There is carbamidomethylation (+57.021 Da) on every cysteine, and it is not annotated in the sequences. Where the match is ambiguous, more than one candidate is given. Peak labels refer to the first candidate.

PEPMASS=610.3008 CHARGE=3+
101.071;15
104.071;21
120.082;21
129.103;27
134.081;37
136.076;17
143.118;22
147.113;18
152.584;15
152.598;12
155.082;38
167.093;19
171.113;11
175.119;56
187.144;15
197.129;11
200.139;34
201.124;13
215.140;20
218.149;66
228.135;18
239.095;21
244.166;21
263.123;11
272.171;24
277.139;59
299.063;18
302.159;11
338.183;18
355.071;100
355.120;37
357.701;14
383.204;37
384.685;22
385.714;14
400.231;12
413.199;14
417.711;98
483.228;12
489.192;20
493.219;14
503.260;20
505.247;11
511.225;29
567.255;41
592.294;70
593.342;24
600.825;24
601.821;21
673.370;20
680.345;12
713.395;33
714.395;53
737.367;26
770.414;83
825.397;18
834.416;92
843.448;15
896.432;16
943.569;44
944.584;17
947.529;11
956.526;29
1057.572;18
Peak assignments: none
Sequence: no peptide assigned

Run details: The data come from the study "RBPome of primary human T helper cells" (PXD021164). This one is from Homo sapiens. Sample conditions: material: CD4+ T helper cells (TH0 culture); treatment: UV crosslinking; extract: oligo-dT RNA interactome capture eluate, RNase treated. The protease here was trypsin. Spectra were recorded on Q Exactive HF using HCD fragmentation.